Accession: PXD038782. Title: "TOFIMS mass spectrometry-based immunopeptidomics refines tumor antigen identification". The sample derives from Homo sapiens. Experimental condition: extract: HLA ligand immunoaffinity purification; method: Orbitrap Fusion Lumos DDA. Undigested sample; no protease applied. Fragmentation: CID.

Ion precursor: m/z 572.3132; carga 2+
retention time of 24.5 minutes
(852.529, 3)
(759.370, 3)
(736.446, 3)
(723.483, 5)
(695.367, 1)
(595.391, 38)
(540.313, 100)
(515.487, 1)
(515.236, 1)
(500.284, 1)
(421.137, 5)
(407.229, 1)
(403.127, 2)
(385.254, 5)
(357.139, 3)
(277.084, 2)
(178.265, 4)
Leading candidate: SGM[+15.9949]EKPLPLR
P(correct): 99%
Error: +0.1 ppm | Explained intensity: 93% | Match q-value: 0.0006 | Observed mass: 1142.612 Da
Marked peaks: y3 = 385.254 | y5 = 595.391 | y6 = 723.483 | y7 = 852.529 | y8^2 = 500.284 | b4 = 421.137 | b7 = 759.370 | b4-CH4SO = 357.139 | b4-H2O = 403.127 | b7-CH4SO = 695.367 | precursor-CH4SO^2 = 540.313